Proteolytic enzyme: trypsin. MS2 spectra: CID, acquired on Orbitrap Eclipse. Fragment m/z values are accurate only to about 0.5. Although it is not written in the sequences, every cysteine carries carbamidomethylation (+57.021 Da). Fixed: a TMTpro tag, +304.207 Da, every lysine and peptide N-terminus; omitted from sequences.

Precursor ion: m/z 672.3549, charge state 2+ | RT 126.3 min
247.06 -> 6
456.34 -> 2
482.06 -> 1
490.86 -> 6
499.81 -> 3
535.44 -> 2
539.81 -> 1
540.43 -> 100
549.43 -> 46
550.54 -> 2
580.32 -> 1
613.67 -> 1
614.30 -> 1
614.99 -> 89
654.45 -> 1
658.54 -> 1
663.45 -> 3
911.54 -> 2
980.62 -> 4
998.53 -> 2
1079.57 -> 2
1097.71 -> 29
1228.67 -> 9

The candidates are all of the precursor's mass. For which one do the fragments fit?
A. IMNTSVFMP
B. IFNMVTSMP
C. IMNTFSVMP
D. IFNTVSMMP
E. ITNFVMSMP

C, which is IMNTFSVMP. Matches among the b and y ions: 6 for A, 3 for B, 8 for C, 3 for D and 3 for E.

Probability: 0.99
Peak annotations: b2 549.43, b7 1097.71, b8 1228.67, y2 247.06, b6-H2O 980.62, b6 998.53, b5 911.54, b2 isotope 550.54